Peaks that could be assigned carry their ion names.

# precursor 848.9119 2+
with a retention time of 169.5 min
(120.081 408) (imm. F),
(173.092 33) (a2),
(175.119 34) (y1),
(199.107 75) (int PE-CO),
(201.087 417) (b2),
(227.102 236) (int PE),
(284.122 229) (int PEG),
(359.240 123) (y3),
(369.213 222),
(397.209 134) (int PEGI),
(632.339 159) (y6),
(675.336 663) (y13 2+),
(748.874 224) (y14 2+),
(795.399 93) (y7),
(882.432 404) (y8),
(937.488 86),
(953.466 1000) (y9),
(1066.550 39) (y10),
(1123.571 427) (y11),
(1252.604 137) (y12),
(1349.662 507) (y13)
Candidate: AEFPEGIASYGTDALR (0.99)
Molecular formula: C75H113N19O26; Precursor mass error: -0.7 ppm; Intensity explained: 95%; Cleavages seen: 11 of 15; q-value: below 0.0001; Protein: Valine--tRNA ligase (valS, Q88P76); Residues whose order the peaks leave open: A1-E2, G11-D13, A14-L15

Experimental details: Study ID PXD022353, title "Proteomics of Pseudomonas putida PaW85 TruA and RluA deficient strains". Taxon: Pseudomonas putida KT2440. Sample conditions: strain: PaW85 (KT2440 isogenic); material: whole cells; genotype: truA deletion; medium: M9 glucose + casamino acids; time: mid-log phase. Cleavage enzyme: trypsin. Data acquired on LTQ Orbitrap XL.